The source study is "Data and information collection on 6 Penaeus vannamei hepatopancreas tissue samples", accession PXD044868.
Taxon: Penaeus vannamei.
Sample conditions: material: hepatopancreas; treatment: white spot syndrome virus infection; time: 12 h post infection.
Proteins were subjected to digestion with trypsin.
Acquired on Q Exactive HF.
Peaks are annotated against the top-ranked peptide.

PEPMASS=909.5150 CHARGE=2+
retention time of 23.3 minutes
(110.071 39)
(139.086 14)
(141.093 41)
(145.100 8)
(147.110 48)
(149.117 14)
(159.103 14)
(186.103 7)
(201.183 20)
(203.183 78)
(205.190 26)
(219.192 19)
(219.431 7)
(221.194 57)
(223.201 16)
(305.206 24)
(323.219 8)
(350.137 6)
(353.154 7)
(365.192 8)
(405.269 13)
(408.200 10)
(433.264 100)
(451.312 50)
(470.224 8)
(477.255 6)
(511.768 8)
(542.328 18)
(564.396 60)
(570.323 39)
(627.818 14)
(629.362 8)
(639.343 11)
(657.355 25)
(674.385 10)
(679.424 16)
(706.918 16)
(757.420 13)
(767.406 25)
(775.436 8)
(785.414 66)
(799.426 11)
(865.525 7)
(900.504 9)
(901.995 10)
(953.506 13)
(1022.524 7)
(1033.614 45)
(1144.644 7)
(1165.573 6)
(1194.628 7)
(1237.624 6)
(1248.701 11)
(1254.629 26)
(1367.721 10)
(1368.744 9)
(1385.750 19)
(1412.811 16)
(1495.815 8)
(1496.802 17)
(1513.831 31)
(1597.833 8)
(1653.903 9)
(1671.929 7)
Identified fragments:
m/z 451.312: y1
m/z 564.396: y2
m/z 679.424: y3
m/z 865.525: y5
m/z 1033.614: y7
m/z 1248.701: y9
m/z 1385.750: y10
m/z 433.264: b1
m/z 570.323: b2
m/z 657.355: b3
m/z 785.414: b4
m/z 953.506: b6
m/z 477.255: b6++
m/z 1254.629: b9
m/z 627.818: b9++
m/z 1367.721: b10
m/z 1144.644: y8-NH3
m/z 1368.744: y10-NH3
m/z 639.343: b3-H2O
m/z 767.406: b4-H2O
m/z 1022.524: b7-H2O
m/z 511.768: b7-H2O++
m/z 405.269: a1
m/z 542.328: a2
m/z 629.362: a3
m/z 757.420: a4
m/z 900.504: p-H2O++
m/z 353.154: int(HSQ)
m/z 470.224: int(PASVD)
m/z 110.071: Imm-H
Rank 1: (+304.21)-QHSQPASVDLK(+304.21)
Estimated confidence: very high
Other candidates: none
PTMs: an iTRAQ 8-plex tag on the N-terminus and an iTRAQ 8-plex tag on K11; Molecular formula: C65[13C]14H132N22[15N]2O24; Monoisotopic mass: 1817.0257 Da; Error: -5.6 ppm; Bond coverage: 8 of 10; From protein: Alpha-mannosidase (C7M84_021358, A0A3R7QZR3); Organism: Penaeus vannamei; Neutral mass: 1817.015 Da